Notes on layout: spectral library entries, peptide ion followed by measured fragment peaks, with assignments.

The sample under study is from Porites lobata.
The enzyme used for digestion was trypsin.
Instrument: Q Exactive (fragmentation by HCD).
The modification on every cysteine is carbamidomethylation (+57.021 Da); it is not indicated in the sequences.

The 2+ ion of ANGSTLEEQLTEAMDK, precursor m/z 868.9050
| 1193.535 | 1.00 | = y10
| 1064.492 | 0.74 | = y9
| 694.308 | 0.62 | = y6
| 464.217 | 0.60 | = y4
| 1306.621 | 0.48 | = y11
| 186.087 | 0.42 | = b2
| 262.140 | 0.40 | = y2
| 393.180 | 0.35 | = y3
| 1407.665 | 0.34 | = y12
| 807.393 | 0.34 | = y7
| 935.449 | 0.33 | = y8
| 593.260 | 0.29 | = y5
| 243.109 | 0.28 | = b3
| 378.141 | 0.28 |
| 396.151 | 0.27 |
| 147.113 | 0.20 | = y1
| 918.426 | 0.18 | = y8-17
| 509.235 | 0.15 |
| 285.120 | 0.15 |
| 228.098 | 0.15 |
| 1175.525 | 0.15 | = y10-18
| 312.130 | 0.14 | = b4-18
| 215.139 | 0.14 | = int. TL
| 413.178 | 0.14 | = b5-18
| 243.134 | 0.13 | = int. LE
| 210.025 | 0.13 |
| 169.061 | 0.13 | = b2-17
| 491.225 | 0.12 |
| 129.102 | 0.12 | = y1-18
| 307.103 | 0.11 |
| 1551.714 | 0.11 | = y14
| 526.259 | 0.11 | = b6-18
| 368.157 | 0.11 |
| 141.066 | 0.10 |
| 1494.699 | 0.10 | = y13
| 225.098 | 0.10 | = b3-18
| 1046.486 | 0.09 | = y9-18
| 130.086 | 0.09 | = y1-17
| 369.140 | 0.09 |
| 267.109 | 0.09 |
| 508.251 | 0.09 |
| 527.247 | 0.08 | = b6-17
| 395.167 | 0.08 |
| 643.330 | 0.08 |
| 120.081 | 0.08 |
| 295.104 | 0.08 |
| 414.161 | 0.08 | = b5-17
| 917.439 | 0.08 | = y8-18
| 499.250 | 0.07 |
| 638.279 | 0.07 |
| 1048.580 | 0.07 |
| 656.290 | 0.07 | = b7-17
| 1389.658 | 0.07 | = y12-18
| 620.267 | 0.07 |
| 860.397 | 0.07 | = p-17^2
| 187.144 | 0.07 | = int. TL-28
| 977.539 | 0.07 |
| 516.277 | 0.07 |
| 401.204 | 0.07 |
| 625.322 | 0.06 |
| 226.082 | 0.06 | = b3-17
| 284.136 | 0.06 |
| 313.114 | 0.06 | = b4-17
| 330.141 | 0.06 | = b4
Assignment confidence: 99%

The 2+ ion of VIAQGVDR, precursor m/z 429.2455
| 185.165 | 1.00 | = a2
| 86.097 | 0.80 | = immonium L/I
| 72.081 | 0.49 | = immonium V
| 645.331 | 0.46 | = y6
| 213.160 | 0.31 | = b2
| 446.236 | 0.19 | = y4
| 175.119 | 0.15 | = y1
| 147.113 | 0.14 |
| 70.066 | 0.12 |
| 129.102 | 0.11 | = int. GV-28
| 136.076 | 0.10 |
| 574.294 | 0.10 | = y5
| 420.698 | 0.07 |
| 143.118 | 0.07 |
| 187.107 | 0.06 |
| 260.197 | 0.06 |
| 130.086 | 0.06 |
| 247.108 | 0.06 |
| 350.193 | 0.06 |
| 101.071 | 0.05 | = immonium Q
| 200.103 | 0.05 | = int. AQ
| 171.112 | 0.05 |
| 333.176 | 0.05 |
| 84.081 | 0.05 |
| 74.061 | 0.04 |
| 567.278 | 0.04 |
| 284.197 | 0.04 | = b3
| 557.266 | 0.04 | = y5-17
| 262.936 | 0.03 |
| 218.150 | 0.03 |
| 496.240 | 0.03 |
| 444.220 | 0.03 |
| 185.128 | 0.03 | = int. IA
| 278.645 | 0.03 | = y5-18^2
| 183.076 | 0.03 |
| 84.045 | 0.03 | = immonium Q-17
| 159.076 | 0.03 |
| 246.124 | 0.03 |
| 97.394 | 0.03 |
| 758.414 | 0.03 | = y7
| 157.134 | 0.02 | = int. IA-28
| 131.081 | 0.02 |
| 290.146 | 0.02 | = y2
| 71.703 | 0.02 |
| 296.924 | 0.02 |
| 232.140 | 0.02 |
| 89.071 | 0.02 |
| 688.372 | 0.02 |
| 610.295 | 0.02 |
| 288.203 | 0.02 |
| 211.144 | 0.02 |
| 102.055 | 0.02 |
| 313.186 | 0.02 | = int. IAQ
| 274.118 | 0.02 |
| 359.028 | 0.02 |
| 345.189 | 0.02 |
| 602.326 | 0.02 |
| 155.082 | 0.02 |
| 515.293 | 0.02 |
| 158.093 | 0.02 | = y1-17
| 69.071 | 0.02 |
| 157.097 | 0.02 | = int. GV
| 197.128 | 0.01 |
| 273.119 | 0.01 | = y2-17
Assignment confidence: 99%

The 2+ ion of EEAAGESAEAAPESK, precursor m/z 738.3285
| 460.240 | 1.00 | = y4
| 312.119 | 0.54 | = b3-18
| 889.426 | 0.39 | = y9
| 1075.490 | 0.38 | = y11
| 322.187 | 0.32 |
| 234.145 | 0.28 | = y2
| 259.092 | 0.26 | = b2
| 330.129 | 0.22 | = b3
| 602.314 | 0.22 | = y6
| 531.277 | 0.21 | = y5
| 802.394 | 0.18 | = y8
| 241.082 | 0.17 | = b2-18
| 731.356 | 0.17 | = y7
| 1146.525 | 0.16 | = y12
| 383.156 | 0.16 | = b4-18
| 210.025 | 0.16 |
| 231.097 | 0.15 | = a2
| 440.177 | 0.14 | = b5-18
| 284.124 | 0.13 |
| 709.411 | 0.13 |
| 1217.561 | 0.13 | = y13
| 1018.466 | 0.11 | = y10
| 129.102 | 0.11 | = y1-18
| 355.161 | 0.10 |
| 147.113 | 0.10 | = y1
| 187.071 | 0.09 | = int. GE
| 370.688 | 0.09 |
| 1039.515 | 0.09 |
| 258.108 | 0.09 | = int. AGE
| 569.219 | 0.08 | = b6-18
| 442.229 | 0.07 | = y4-18
| 333.213 | 0.06 |
| 560.303 | 0.06 |
| 204.087 | 0.06 |
| 803.381 | 0.06 |
| 102.055 | 0.06 | = a1
| 918.450 | 0.06 |
| 616.258 | 0.06 |
| 201.087 | 0.05 | = int. EA
| 474.237 | 0.05 |
| 213.087 | 0.05 |
| 492.245 | 0.05 |
| 329.145 | 0.05 | = int. EAAG
| 136.076 | 0.05 |
| 216.134 | 0.05 | = y2-18
| 573.304 | 0.05 |
| 461.272 | 0.04 |
| 314.135 | 0.04 | = int. PES
| 277.155 | 0.04 |
| 143.082 | 0.04 | = int. AA
| 405.214 | 0.04 |
| 227.103 | 0.04 | = int. PE
| 175.119 | 0.04 |
| 129.066 | 0.04 | = int. AG
| 401.166 | 0.04 | = b4
| 126.055 | 0.04 |
| 274.103 | 0.04 | = int. GES
| 489.188 | 0.04 |
| 301.150 | 0.04 |
| 397.208 | 0.04 |
| 195.076 | 0.04 |
| 200.103 | 0.04 | = int. AAG
| 1057.475 | 0.03 | = y11-18
| 186.076 | 0.03 |
Assignment confidence: 99%